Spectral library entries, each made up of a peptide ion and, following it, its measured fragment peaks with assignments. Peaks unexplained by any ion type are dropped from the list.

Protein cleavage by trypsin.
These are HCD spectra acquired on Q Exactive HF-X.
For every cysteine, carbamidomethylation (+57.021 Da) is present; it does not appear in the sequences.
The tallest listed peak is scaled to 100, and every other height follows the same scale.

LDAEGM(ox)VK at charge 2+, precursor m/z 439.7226
102.057 9 immonium E
104.055 15 immonium M
129.104 60 y1-H2O
130.088 13 y1-NH3
147.115 18 y1
201.126 79 a2
229.122 68 b2
246.184 11 y2
300.160 7 b3
386.243 10 y4-CH4SO
450.244 39 y4
515.287 13 y5-CH4SO
579.291 21 y5
586.329 47 y6-CH4SO
650.327 100 y6
701.357 42 y7-CH4SO
747.341 13 y7-H2O
765.357 81 y7
Confidence in the match: very strong

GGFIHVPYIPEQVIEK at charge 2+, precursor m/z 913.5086
110.073 12 immonium H
120.083 6 immonium F
129.104 3 y1-H2O
147.115 5 y1
209.142 9 internal HV-CO
228.137 3 internal QV
237.138 17 internal HV
251.154 3 internal IH
258.148 5 y2-H2O
262.122 9 b3
276.159 7 y2
347.212 4 a4
350.223 4 internal IHV
355.166 10 internal PEQ
375.207 8 b4
389.244 6 y3
454.235 9 internal PEQV
484.273 19 a5
488.314 3 y4
512.268 54 b5
567.321 7 internal PEQVI
583.343 33 a6
611.338 100 b6
616.374 4 y5
669.856 3 b12++
696.366 3 internal PEQVIE
719.391 3 b13++
726.408 4 y12++
728.371 3 internal PYIPEQ
842.472 32 y7
955.561 4 y8
984.542 13 b9
1215.677 99 y10
1314.747 12 y11
1451.806 5 y12
Confidence in the match: very strong